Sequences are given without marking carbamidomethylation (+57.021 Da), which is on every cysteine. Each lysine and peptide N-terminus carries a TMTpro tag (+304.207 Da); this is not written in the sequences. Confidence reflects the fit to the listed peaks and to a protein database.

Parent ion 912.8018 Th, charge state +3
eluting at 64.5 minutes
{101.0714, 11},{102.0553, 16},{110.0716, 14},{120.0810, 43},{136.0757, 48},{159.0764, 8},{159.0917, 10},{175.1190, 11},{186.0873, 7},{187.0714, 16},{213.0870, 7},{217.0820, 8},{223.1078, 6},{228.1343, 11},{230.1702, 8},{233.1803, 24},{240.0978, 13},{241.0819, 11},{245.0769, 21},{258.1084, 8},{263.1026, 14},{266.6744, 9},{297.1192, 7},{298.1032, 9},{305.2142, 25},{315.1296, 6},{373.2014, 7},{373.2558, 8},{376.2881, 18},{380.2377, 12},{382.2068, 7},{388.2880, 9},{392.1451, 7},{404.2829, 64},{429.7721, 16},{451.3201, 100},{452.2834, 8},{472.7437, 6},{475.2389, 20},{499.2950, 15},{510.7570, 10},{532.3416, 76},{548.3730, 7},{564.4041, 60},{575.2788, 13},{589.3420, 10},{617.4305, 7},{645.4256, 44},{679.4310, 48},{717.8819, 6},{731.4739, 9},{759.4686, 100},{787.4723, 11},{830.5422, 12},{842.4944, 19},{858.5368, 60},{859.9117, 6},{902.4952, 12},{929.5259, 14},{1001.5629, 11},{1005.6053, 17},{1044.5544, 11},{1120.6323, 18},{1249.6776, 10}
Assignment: VQLNVFDEQGEEDSYDLK (very high, 99%)
Mods: only the fixed ones | Monoisotopic mass: 2735.3787 Da | Cleavages seen: 14 of 17 | Protein: Protein diaphanous homolog 1 (DIAPH1, O60610) | Protein's organism: Homo sapiens | Stretches of unproven order: Q9-E12
Peak assignments: {"101.0714": "imm. Q", "102.0553": "imm. E", "120.0810": "imm. F", "136.0757": "imm. Y", "159.0764": "internal GE-CO", "186.0873": "internal QG", "187.0714": "internal GE", "217.0820": "internal DE-CO", "228.1343": "internal LN", "240.0978": "internal EQ-H2O", "245.0769": "internal DE", "258.1084": "internal EQ", "263.1026": "internal FD", "297.1192": "internal EQG-H2O", "305.2142": "tag ion", "315.1296": "internal EQG", "376.2881": "a1", "392.1451": "internal FDE", "404.2829": "b1", "451.3201": "y1", "532.3416": "b2", "564.4041": "y2", "617.4305": "a3", "645.4256": "b3", "679.4310": "y3", "731.4739": "a4", "759.4686": "b4", "830.5422": "a5", "842.4944": "y4", "858.5368": "b5", "929.5259": "y5", "1005.6053": "b6", "1044.5544": "y6", "1120.6323": "b7", "1249.6776": "b8"}

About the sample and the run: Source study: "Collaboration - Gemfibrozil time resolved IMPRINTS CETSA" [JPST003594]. Taxonomy: Homo sapiens. Recorded for this sample: strain: PC3; fraction: 7. Peptides were produced with trypsin as the protease. Fragmentation: HCD; instrument: Q Exactive.